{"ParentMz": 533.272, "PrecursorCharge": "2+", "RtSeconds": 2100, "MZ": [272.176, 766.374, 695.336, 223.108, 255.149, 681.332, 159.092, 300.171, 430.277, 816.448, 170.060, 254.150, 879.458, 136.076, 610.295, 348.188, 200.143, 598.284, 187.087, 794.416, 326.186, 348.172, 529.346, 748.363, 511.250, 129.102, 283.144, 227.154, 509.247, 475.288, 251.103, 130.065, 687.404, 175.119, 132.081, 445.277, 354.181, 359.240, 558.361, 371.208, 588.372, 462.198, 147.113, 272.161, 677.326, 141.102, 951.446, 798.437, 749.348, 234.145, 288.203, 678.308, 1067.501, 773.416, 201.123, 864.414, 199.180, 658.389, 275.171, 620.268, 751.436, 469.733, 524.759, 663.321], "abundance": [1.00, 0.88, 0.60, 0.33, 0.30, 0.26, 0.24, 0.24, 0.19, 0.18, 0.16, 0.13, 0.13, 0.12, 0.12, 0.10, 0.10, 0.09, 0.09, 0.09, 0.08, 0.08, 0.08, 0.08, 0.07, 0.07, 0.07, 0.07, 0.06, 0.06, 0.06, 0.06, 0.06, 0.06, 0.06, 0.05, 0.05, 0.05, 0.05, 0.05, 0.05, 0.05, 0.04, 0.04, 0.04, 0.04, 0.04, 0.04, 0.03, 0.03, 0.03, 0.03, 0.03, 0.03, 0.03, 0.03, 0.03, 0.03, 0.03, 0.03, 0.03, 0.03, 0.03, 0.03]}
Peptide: WIAPSYNSK (prob. 0.99)
Modifications: none | Chemical formula: C50H72N12O14 | Share of listed intensity explained: 54% | Bond coverage: 8 of 8
Peak identities:
147.113 y(1)
234.145 y(2)
348.188 y(3)
511.250 y(4)
598.284 y(5)
695.336 y(6)
348.172 y(6)++
766.374 y(7)
879.458 y(8)
300.171 b(2)
371.208 b(3)
129.102 y(1)-H2O
677.326 y(6)-H2O
678.308 y(6)-NH3
748.363 y(7)-H2O
749.348 y(7)-NH3
272.176 a(2)
524.759 precursor-NH3++
462.198 internal PSYN
136.076 Imm-Y
159.092 Imm-W
Probable co-eluting peptide: SYEELGLQK, charge 2, m/z 533.77; its peaks: b(2) 251.103, y(2) 275.171, y(4) 445.277, y(5) 558.361, y(6) 687.404, y(7) 816.448

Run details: The study's record names Sulfurospirillum multivorans and Sulfurospirillum cavolei NBRC 109482. The sample: material: cells; extract: crude extract, short SDS gel cleanup. Cleavage enzyme: trypsin. Instrument: Orbitrap Fusion, HCD.